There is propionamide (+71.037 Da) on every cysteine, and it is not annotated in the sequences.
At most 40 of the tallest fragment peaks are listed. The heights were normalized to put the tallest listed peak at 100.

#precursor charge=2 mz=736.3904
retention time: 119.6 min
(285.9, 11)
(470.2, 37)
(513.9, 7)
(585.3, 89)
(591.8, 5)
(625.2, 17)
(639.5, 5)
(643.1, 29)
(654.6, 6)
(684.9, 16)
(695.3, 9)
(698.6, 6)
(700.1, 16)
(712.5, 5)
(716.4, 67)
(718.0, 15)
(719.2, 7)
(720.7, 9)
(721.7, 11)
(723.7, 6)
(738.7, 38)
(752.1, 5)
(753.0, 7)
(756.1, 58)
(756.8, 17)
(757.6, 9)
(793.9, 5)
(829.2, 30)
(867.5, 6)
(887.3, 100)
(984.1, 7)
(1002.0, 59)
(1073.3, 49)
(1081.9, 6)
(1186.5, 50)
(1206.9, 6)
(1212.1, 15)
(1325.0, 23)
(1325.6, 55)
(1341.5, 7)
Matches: {"DAVIDEIMDPILK": 0.99}
Elemental formula: C65H110N14O22S
Theoretical neutral mass: 1470.7640 Da
Precursor mass error: +1.5 ppm
Share of listed intensity explained: 72%
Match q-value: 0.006
Protein's organism: Eubacterium maltosivorans
Observed mass: 1470.766 Da
Termini: one end was not made by the enzyme
Residues the ladder does not order: D1-V3, P10-L12
Peak identities: 470.2 [y4]; 585.3 [y5]; 716.4 [y6]; 829.2 [y7]; 1073.3 [y9]; 1186.5 [y10]; 285.9 [b3]; 513.9 [b5]; 643.1 [b6]; 756.1 [b7]; 887.3 [b8]; 1002.0 [b9]; 1325.6 [b12]; 625.2 [b6-H2O]; 984.1 [b9-H2O]

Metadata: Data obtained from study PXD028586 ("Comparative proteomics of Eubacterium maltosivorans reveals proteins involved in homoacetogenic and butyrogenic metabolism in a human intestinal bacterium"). The sample under study is from Eubacterium maltosivorans. Sample conditions: material: cells; time: late exponential phase. Enzymatic digestion was performed using trypsin. The fragmentation method was CID, and the measurements were made on LTQ Orbitrap. Fragment tolerance: 0.5 m/z.